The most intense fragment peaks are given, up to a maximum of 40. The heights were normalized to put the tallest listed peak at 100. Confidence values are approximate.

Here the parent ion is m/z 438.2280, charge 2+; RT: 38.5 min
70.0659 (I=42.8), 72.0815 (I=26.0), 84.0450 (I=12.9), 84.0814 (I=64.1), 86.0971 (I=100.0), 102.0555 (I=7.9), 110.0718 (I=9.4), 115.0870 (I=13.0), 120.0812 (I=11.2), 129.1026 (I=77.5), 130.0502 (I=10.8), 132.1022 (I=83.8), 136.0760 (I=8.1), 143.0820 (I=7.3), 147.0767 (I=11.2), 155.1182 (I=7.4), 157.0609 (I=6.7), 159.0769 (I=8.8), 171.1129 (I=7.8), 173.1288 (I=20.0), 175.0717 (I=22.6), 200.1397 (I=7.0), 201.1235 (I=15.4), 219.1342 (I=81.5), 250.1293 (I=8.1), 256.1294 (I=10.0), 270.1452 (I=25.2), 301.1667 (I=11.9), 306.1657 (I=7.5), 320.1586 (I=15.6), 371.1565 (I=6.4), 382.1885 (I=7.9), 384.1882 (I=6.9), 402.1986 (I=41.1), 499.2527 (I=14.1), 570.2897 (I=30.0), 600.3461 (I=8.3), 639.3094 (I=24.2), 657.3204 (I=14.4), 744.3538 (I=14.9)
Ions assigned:
132.1022  y1+
219.1342  y2+
306.1657  y3+
200.1397  b2+
402.1986  b4+
499.2527  b5+
250.1293  b5++
570.2897  b6+
657.3204  b7+
744.3538  b8+
201.1235  y2-H2O+
270.1452  b3-NH3+
384.1882  b4-H2O+
639.3094  b7-H2O+
320.1586  b7-H2O++
147.0767  int. SS-CO
157.0609  int. SS-H2O
159.0769  int. AS
175.0717  int. SS
256.1294  int. PAS
371.1565  int. ASDP
70.0659  Imm-P
84.0814  Imm-K-NH3
86.0971  Imm-L/I
ID: KASDPASSL (0.99)
Modified residues: none
Formula: C36H62N10O15
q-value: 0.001
Organism: Homo sapiens
Observed mass: 874.441 Da
Residues whose order the peaks leave open: K1-A2, S3-D4

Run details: Source species: Homo sapiens. Sample conditions: strain: HAP1; material: cultured cells; extract: HLA class I immunopeptides (W6/32 immunoprecipitation). Enzyme field: none; sample not digested. Mass spectrometer: Q Exactive HF. Fragmentation method: HCD.